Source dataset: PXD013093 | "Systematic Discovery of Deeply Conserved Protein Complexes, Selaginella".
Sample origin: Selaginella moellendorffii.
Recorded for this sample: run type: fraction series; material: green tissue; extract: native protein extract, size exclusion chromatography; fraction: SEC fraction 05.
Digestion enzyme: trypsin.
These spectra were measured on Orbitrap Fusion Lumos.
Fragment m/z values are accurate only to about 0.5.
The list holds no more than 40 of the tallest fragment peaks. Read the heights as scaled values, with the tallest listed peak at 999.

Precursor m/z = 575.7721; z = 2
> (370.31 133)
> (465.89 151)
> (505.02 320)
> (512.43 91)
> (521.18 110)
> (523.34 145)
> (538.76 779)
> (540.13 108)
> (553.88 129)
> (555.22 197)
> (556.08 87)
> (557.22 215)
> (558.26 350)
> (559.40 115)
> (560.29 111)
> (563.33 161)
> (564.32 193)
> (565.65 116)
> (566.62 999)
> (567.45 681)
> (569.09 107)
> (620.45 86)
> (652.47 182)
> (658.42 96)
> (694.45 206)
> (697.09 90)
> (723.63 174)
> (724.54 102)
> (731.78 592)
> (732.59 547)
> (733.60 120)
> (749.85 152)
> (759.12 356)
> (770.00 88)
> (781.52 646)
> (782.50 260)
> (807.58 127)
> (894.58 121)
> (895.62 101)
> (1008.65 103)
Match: AANIEEGGDFK
Assignment confidence: 0.99
Other contenders: -
PTMs: none; Formula: C49H75N13O19; Precursor mass error: -0.5 ppm; Intensity explained: 31%; Cleavages seen: 5 of 10
Fragment annotation:
370.31	b4
505.02	y9(2+)
523.34	y5
566.62	precursor-18(2+)
652.47	y6
781.52	y7
782.50	y7 13C
894.58	y8
1008.65	y9